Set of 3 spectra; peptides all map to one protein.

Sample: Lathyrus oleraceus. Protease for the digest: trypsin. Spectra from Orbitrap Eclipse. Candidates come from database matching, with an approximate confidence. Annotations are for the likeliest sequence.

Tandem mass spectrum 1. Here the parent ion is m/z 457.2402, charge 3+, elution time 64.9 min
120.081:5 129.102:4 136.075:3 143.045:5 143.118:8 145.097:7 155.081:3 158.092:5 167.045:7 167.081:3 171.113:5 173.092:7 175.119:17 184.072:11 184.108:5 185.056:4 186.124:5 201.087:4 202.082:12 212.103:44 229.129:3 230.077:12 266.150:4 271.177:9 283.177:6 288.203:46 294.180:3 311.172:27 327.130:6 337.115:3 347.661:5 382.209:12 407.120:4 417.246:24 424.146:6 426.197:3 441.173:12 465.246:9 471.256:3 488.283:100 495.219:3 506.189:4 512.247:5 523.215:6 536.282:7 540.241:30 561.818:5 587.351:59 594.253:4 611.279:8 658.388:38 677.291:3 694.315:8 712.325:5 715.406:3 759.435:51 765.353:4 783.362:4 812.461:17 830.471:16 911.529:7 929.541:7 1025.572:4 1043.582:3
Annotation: 175.119 (y1); 288.203 (y2); 417.246 (y3); 488.283 (y4); 587.351 (y5); 294.180 (y5^2); 658.388 (y6); 759.435 (y7); 830.471 (y8); 929.541 (y9); 1043.582 (y10); 230.077 (b2); 327.130 (b3); 441.173 (b4); 540.241 (b5); 611.279 (b6); 712.325 (b7); 783.362 (b8); 158.092 (y1-NH3); 271.177 (y2-NH3); 471.256 (y4-NH3); 812.461 (y8-H2O); 911.529 (y9-H2O); 1025.572 (y10-H2O); 561.818 (y11-H2O^2); 424.146 (b4-NH3); 523.215 (b5-NH3); 594.253 (b6-NH3); 694.315 (b7-H2O); 765.353 (b8-H2O); 202.082 (a2); 512.247 (a5); 143.118 (int(VA-CO)); 145.097 (int(AT-CO)); 155.081 (int(AT-H2O)); 171.113 (int(VA)); 173.092 (int(AT)); 184.108 (int(PN-CO)); 201.087 (int(AE)); 212.103 (int(PN)); 311.172 (int(PNV)); 382.209 (int(PNVA)); 426.197 (int(DPNV))
Proposed peptide: NDPNVATAVAELR [secure, 99%]

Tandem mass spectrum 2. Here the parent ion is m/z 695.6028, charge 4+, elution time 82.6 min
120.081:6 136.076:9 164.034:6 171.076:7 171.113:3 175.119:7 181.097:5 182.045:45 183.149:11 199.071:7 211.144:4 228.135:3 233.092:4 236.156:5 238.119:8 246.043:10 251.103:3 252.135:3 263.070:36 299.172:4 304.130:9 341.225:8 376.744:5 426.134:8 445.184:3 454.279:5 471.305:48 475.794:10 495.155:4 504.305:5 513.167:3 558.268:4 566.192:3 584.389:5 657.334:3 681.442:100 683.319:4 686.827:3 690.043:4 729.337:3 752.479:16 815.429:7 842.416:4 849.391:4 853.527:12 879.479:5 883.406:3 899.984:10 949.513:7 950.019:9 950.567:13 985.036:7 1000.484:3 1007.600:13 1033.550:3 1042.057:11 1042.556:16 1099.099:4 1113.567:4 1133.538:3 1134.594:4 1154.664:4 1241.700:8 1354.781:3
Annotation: 175.119 (y1); 471.305 (y4); 236.156 (y4^2); 584.389 (y5); 681.442 (y6); 341.225 (y6^2); 752.479 (y7); 376.744 (y7^2); 853.527 (y8); 475.794 (y9^2); 1007.600 (y10); 504.305 (y10^2); 1154.664 (y11); 1241.700 (y12); 1354.781 (y13); 899.984 (y17^2); 949.513 (y18^2); 985.036 (y19^2); 1042.057 (y20^2); 263.070 (b2); 426.134 (b3); 513.167 (b4); 454.279 (y4-NH3); 1033.550 (y20-NH3^2); 199.071 (b2-CH4SO); 495.155 (b4-H2O); 566.192 (b5-H2O); 171.113 (int(AV)); 183.149 (int(PI-CO)); 211.144 (int(PI)); 228.135 (int(LN)); 233.092 (int(YS-H2O)); 251.103 (int(YS)); 299.172 (int(ALN)); 445.184 (int(SGHY)); 120.081 (F immonium); 136.076 (Y immonium); 950.019 (y18^2 M+1); 1042.556 (y20^2 M+1)
Proposed peptide: DM(ox)YSALNAVSGHYISFGPTAPIPAKR [secure, 99%]

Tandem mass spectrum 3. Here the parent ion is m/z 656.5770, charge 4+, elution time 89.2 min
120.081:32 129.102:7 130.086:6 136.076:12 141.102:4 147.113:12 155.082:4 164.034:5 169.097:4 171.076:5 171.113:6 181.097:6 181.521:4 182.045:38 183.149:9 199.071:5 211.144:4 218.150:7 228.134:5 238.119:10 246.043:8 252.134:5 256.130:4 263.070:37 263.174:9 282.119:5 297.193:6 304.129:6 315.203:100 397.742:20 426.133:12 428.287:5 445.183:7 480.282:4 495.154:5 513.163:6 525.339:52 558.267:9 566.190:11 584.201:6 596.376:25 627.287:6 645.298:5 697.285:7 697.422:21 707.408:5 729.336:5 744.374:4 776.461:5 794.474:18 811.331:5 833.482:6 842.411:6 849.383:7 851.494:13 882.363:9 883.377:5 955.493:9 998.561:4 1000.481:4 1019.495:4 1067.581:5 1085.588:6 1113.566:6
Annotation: 147.113 (y1); 218.150 (y2); 315.203 (y3); 428.287 (y4); 525.339 (y5); 263.174 (y5^2); 596.376 (y6); 697.422 (y7); 794.474 (y8); 397.742 (y8^2); 851.494 (y9); 998.561 (y10); 1085.588 (y11); 263.070 (b2); 426.133 (b3); 513.163 (b4); 584.201 (b5); 697.285 (b6); 811.331 (b7); 882.363 (b8); 129.102 (y1-H2O); 130.086 (y1-NH3); 297.193 (y3-H2O); 776.461 (y8-H2O); 833.482 (y9-H2O); 1067.581 (y11-H2O); 955.493 (y19-NH3^2); 199.071 (b2-CH4SO); 495.154 (b4-H2O); 566.190 (b5-H2O); 141.102 (int(AP-CO)); 155.082 (int(GP)); 169.097 (int(AP)); 171.113 (int(AV)); 183.149 (int(PI-CO)); 211.144 (int(PI)); 228.134 (int(LN)); 238.119 (int(GPT-H2O)); 256.130 (int(GPT)); 282.119 (int(SGH)); 445.183 (int(SGHY)); 480.282 (int(PTAPI)); 120.081 (F immonium); 136.076 (Y immonium)
Proposed peptide: DM(ox)YSALNAVSGHYISFGPTAPIPAK [secure, 99%]

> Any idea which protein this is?
Photosystem II repair protein PSB27-H1, chloroplastic (KIW84_070972, A0A9D4VHL1, Pisum sativum).

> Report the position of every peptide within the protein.
NDPNVATAVAELR (90-102), DMYSALNAVSGHYISFGPTAPIPAK (126-150), DMYSALNAVSGHYISFGPTAPIPAKR (126-151).

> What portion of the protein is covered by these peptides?
covered=39; length=170 residues; coverage=23%